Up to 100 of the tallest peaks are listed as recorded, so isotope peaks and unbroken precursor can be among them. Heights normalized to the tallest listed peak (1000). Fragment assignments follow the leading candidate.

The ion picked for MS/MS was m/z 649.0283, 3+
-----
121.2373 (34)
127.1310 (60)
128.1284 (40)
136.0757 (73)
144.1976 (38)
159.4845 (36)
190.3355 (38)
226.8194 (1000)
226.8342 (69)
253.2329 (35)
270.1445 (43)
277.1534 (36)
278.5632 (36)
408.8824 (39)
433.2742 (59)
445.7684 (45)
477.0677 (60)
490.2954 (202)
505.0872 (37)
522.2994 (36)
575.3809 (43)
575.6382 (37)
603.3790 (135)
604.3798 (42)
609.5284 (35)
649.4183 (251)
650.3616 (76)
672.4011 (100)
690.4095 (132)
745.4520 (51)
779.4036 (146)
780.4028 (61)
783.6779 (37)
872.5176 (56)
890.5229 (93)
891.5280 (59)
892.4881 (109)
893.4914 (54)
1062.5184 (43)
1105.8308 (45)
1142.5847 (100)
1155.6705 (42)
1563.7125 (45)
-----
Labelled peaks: 522.2994 [y4+], 779.4036 [y6+ +EQ], 892.4881 [y7+ +L], 1142.5847 [y9+ +SY], 433.2742 [b1+ +[TMTpro]-Q], 490.2954 [b2+ +G], 603.3790 [b3+ +I], 690.4095 [b4+ +S], 890.5229 [b6+ +LS], 672.4011 [b4-H2O+], 872.5176 [b6-H2O+], 575.3809 [a3+], 277.1534 [int(YL)], 136.0757 [Y immonium], 127.1310 [reporter], 128.1284 [reporter], 604.3798 [b3+ M+1], 780.4028 [y6+ M+1], 891.5280 [b6+ M+1], 893.4914 [y7+ M+1]
Suggested sequence: [TMTpro]-QGISLSYLEQLFSR
Conf.: 99%
Theoretical neutral mass: 1944.0641 Da; Precursor mass error: -0.5 ppm; Observed mass: 1944.063 Da

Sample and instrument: Digestion enzyme: trypsin. Note that the instrument was Orbitrap Fusion Lumos.